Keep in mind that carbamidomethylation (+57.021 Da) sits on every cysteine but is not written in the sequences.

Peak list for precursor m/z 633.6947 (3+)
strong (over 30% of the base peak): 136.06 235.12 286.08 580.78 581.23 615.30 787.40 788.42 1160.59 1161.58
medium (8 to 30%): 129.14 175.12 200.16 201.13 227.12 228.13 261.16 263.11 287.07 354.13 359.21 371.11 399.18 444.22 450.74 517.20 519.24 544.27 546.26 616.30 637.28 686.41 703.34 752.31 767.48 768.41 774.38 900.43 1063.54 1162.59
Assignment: IGDLLNIPYITAAGKPSR
Reliability: 99%
Modified residues: none | Molecular formula: C86H143N23O25 | Calculated mass: 1898.0625 Da | Precursor mass error: -0.1 ppm | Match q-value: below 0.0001 | Protein match: HAD superfamily (Subfamily IIIA) phosphatase, TIGR01668 (Tery_4375, Q10WK8) | Protein positions: 81-98 | Taxon: Trichodesmium erythraeum | Residues the ladder does not order: I1-D3, L5-N6, G14-K15, P16-S17
Identified fragments: 136.06 (immonium Y); 175.12 (y1); 200.16 (b4(2+)); 286.08 (b3); 359.21 (y3); 399.18 (b4); 450.74 (y9(2+)); 544.27 (y5); 580.78 (y11(2+)); 615.30 (y6); 637.28 (y12(2+)); 686.41 (y7); 787.40 (y8); 788.42 (y8 M+1); 900.43 (y9); 1063.54 (y10); 1160.59 (y11); 1161.58 (y11 M+1)

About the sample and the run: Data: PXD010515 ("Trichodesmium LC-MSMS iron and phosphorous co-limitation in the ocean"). The sample analysed here came from Trichodesmium erythraeum IMS101. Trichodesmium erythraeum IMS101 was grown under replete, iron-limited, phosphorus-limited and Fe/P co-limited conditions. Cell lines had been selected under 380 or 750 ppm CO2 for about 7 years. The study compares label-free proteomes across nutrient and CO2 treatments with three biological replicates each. Proteins were digested with trypsin. The mass spectrometer was Orbitrap Fusion. Expect fragment mass errors of up to 0.5 m/z.